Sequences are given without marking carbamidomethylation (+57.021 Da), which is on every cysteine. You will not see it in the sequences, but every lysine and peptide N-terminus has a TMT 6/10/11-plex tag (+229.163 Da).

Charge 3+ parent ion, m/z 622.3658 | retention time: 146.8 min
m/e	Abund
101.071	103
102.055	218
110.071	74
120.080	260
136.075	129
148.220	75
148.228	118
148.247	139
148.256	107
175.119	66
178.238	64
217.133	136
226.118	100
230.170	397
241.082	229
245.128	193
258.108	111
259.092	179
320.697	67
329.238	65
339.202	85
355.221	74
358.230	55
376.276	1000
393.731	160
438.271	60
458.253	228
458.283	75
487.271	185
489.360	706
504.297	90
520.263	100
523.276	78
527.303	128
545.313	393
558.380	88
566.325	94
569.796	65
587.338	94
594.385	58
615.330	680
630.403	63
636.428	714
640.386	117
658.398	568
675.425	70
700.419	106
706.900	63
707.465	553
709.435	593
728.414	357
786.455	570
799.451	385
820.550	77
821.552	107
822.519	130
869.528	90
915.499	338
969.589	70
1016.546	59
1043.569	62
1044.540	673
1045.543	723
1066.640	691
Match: AGEQLAPFLPQLVPR
ID confidence: 99%
Chemical formula: C84[13C]4H142N21[15N]O22 | Monoisotopic mass: 1864.0774 Da | Precursor mass error: -1.0 ppm | Explained intensity: 32% | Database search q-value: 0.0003 | Source protein: Ecm29 proteasome adaptor and scaffold (ECPAS, A0ABI7WG39) | Position in protein: 1112-1126 | Precursor neutral mass: 1864.076 Da | Residues the ladder does not order: A1-G2, P10-P14
Annotated peaks: y1 175.119; y6 709.435; y6++ 355.221; y7 822.519; y8 969.589; y9 1066.640; b2 358.230; b3 487.271; b4 615.330; b5 728.414; b6 799.451; b8 1043.569; a4 587.338; a5 700.419; int LPQ 339.202; int PQLV 438.271; immonium Q 101.071; immonium E 102.055; immonium F 120.080; intact tag 230.170
Probable second peptide in the scan: VESLQEEIAFLK, charge 3, m/z 622.03; its peaks: y1 376.276; b2 458.283; y2 489.360; b3 545.313; y3 636.428; b4 658.398; y4 707.465; b5 786.455; y5 820.550; b6 915.499; b7 1044.540

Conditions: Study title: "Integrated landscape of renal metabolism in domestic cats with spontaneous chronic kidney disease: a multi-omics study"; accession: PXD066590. Sample source (organism): Felis catus. Conditions of this sample: material: kidney medulla. Enzymatic digestion was performed using trypsin. Spectra were acquired on Orbitrap Fusion Lumos.